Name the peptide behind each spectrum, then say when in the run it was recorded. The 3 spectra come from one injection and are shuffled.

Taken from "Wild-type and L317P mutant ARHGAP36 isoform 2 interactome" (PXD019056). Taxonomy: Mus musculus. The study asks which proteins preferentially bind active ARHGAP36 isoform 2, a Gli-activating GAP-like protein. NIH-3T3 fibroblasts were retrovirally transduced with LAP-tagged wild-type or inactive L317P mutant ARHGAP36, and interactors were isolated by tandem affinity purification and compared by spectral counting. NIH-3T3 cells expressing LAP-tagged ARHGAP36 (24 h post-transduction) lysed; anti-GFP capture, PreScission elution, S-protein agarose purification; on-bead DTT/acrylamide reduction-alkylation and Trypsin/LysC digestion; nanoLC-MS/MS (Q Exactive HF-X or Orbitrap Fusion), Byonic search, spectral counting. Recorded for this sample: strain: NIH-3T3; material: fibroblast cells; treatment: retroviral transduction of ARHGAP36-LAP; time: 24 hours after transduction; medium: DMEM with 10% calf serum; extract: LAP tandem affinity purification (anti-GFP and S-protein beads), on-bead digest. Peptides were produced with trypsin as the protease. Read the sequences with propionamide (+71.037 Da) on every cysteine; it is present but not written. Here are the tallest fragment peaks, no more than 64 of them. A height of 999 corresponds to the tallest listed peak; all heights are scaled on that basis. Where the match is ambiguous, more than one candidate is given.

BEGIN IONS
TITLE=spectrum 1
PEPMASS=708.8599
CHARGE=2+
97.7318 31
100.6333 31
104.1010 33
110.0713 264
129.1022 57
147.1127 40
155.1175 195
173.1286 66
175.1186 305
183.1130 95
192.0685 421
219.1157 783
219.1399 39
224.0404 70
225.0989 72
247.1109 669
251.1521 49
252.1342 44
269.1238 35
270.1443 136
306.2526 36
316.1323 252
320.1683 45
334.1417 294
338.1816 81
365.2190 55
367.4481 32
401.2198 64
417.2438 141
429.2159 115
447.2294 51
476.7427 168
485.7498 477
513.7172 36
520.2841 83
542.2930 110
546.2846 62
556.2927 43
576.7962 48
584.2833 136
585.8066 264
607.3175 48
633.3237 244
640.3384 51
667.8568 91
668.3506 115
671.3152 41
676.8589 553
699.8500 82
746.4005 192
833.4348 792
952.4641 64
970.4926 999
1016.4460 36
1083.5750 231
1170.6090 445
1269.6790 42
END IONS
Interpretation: M[Oxidation]VSIHSLSELER
Probability: 99%
Alternatives: none
Ions assigned: 110.0713 = Imm-H | 175.1186 = y1 | 183.1130 = b2-64 | 219.1157 = a2 | 225.0989 = internal HS | 247.1109 = b2 | 270.1443 = b3-64 | 316.1323 = b3-18 | 320.1683 = internal SIH-18 | 334.1417 = b3 | 338.1816 = internal SIH | 417.2438 = y3 | 429.2159 = b4-18 | 447.2294 = b4 | 476.7427 = y8-18^2+ | 485.7498 = y8^2+ | 520.2841 = b5-64 | 542.2930 = y9^2+ | 546.2846 = y4 | 556.2927 = a5 | 576.7962 = y10-18^2+ | 584.2833 = b5 | 585.8066 = y10^2+ | 607.3175 = b6-64 | 633.3237 = y5 | 671.3152 = b6 | 676.8589 = precursor-64^2+ | 699.8500 = precursor-18^2+ | 746.4005 = y6 | 833.4348 = y7 | 970.4926 = y8 | 1083.5750 = y9 | 1170.6090 = y10 | 1269.6790 = y11
Retention time: 42.9 min

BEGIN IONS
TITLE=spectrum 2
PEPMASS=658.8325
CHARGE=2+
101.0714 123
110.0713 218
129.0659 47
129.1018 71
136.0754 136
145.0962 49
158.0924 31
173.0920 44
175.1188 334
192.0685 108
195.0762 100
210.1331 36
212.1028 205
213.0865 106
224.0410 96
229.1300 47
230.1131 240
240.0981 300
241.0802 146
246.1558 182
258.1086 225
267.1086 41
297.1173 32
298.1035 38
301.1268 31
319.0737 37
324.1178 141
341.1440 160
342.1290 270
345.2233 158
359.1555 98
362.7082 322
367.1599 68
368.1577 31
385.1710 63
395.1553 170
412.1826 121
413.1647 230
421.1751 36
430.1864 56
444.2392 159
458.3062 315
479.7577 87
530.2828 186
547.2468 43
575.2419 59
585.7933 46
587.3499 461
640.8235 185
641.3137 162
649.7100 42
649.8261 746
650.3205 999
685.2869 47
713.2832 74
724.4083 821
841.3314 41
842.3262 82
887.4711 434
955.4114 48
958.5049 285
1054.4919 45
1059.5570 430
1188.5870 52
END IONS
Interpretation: QETAYHELVAR
Probability: 99%
Alternatives: none
Ions assigned: 101.0714 = a1 | 110.0713 = Imm-H | 136.0754 = Imm-Y | 145.0962 = internal TA-28 | 158.0924 = y1-17 | 173.0920 = internal TA | 175.1188 = y1 | 229.1300 = y2-17 | 230.1131 = a2 | 240.0981 = b2-18 | 241.0802 = b2-17 | 246.1558 = y2 | 258.1086 = b2 | 267.1086 = internal HE | 301.1268 = internal YH | 341.1440 = b3-18 | 342.1290 = b3-17 | 345.2233 = y3 | 359.1555 = b3 | 362.7082 = y6^2+ | 412.1826 = b4-18 | 413.1647 = b4-17 | 421.1751 = b7-18^2+ | 444.2392 = y7^2+ | 458.3062 = y4 | 479.7577 = y8^2+ | 530.2828 = y9^2+ | 575.2419 = b5-18 | 585.7933 = y10-18^2+ | 587.3499 = y5 | 649.8261 = precursor-18^2+ | 650.3205 = precursor-17^2+ | 713.2832 = b6-17 | 724.4083 = y6 | 842.3262 = b7-17 | 887.4711 = y7 | 955.4114 = b8-17 | 958.5049 = y8 | 1059.5570 = y9 | 1188.5870 = y10
Retention time: 40.6 min

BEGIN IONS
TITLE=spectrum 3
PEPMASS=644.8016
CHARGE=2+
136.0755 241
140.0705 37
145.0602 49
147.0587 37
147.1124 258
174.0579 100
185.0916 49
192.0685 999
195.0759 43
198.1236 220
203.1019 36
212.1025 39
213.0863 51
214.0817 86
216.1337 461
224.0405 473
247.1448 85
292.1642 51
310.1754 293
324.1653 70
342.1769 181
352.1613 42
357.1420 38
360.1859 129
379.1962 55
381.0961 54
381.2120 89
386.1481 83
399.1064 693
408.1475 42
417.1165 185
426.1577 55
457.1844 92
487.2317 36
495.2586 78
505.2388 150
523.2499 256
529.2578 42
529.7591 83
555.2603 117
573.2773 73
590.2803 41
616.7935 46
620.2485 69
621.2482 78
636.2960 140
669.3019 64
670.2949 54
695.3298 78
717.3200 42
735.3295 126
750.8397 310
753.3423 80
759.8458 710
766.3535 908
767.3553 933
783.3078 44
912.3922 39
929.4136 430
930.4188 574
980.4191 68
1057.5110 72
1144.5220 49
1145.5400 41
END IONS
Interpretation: GSSKYPNCAYK
Probability: 99%
Alternatives: none
Ions assigned: 136.0755 = Imm-Y | 145.0602 = b2 | 147.1124 = y1 | 214.0817 = b3-18 | 292.1642 = y2-18 | 310.1754 = y2 | 342.1769 = b4-18 | 360.1859 = b4 | 379.1962 = internal SKY | 381.2120 = y3 | 386.1481 = internal PNC | 457.1844 = internal PNCA | 495.2586 = a5 | 505.2388 = b5-18 | 523.2499 = b5 | 529.2578 = y8^2+ | 555.2603 = y4 | 620.2485 = internal PNCAY | 669.3019 = y5 | 717.3200 = b7-17 | 766.3535 = y6 | 912.3922 = y7-17 | 929.4136 = y7 | 1057.5110 = y8
Retention time: 19.0 min